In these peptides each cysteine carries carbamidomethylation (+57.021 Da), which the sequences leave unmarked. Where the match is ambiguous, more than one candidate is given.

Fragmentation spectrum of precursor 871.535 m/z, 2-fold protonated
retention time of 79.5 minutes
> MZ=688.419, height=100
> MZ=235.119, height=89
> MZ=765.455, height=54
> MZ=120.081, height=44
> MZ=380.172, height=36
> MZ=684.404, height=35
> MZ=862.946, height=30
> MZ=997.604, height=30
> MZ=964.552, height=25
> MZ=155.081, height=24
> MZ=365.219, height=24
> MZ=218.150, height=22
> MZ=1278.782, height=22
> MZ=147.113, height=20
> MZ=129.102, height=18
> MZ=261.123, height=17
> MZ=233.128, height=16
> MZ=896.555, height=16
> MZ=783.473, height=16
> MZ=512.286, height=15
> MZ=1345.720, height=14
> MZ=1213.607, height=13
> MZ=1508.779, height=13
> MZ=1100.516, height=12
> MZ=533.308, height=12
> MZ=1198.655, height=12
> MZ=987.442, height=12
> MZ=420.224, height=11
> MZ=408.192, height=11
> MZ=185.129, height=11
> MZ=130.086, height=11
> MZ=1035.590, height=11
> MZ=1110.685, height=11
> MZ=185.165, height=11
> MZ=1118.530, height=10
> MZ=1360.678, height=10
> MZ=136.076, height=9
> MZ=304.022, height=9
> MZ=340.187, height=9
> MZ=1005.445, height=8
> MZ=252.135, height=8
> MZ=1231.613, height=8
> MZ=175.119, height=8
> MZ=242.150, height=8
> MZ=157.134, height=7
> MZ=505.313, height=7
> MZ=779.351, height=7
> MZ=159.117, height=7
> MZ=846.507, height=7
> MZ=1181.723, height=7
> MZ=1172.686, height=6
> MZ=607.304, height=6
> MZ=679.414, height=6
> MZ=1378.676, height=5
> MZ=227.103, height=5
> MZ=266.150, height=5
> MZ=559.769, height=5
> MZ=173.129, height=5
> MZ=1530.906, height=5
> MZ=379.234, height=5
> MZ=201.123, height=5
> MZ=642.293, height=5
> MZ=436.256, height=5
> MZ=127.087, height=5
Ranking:
1. VIPGPPALTLVPAELVR - 99%
Modified residues: none
Chemical formula: C82H140N20O21
Intensity explained: 36%
Source protein: Macrophage colony-stimulating factor 1 receptor (CSF1R, P07333)
Species: Homo sapiens
Residues the ladder does not order: V1-I2, P3-G4, P12-V16
Peak labels:
175.119,y1
185.165,a2
252.135,int. PGP
266.150,int. PPA
379.234,int. PPAL
420.224,int. PGPPA
533.308,int. PGPPAL
679.414,y13-H2O++
684.404,y6
688.419,y13++
765.455,y15++
783.473,y7
846.507,b9
896.555,y8
997.604,y9
1110.685,y10
1181.723,y11
1278.782,y12
Likely co-fragmented peptide: HPYFYAPELLFFAK (2+), giving y1 147.113, y2 218.150, b2 235.119, y3 365.219, y4 512.286, b6 779.351, y8 964.552, b8 1005.445, y9 1035.590, b9 1118.530, y10 1198.655, b10 1231.613, y11 1345.720, b11 1378.676, y12 1508.779

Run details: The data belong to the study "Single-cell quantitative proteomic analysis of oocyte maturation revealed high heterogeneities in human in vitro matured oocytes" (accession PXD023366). Biological source: Homo sapiens. Sample conditions: material: oocyte (single cell); time: germinal vesicle stage; treatment: none (immature). The digestion used trypsin. Spectra were acquired by HCD fragmentation; the instrument was Q Exactive HF.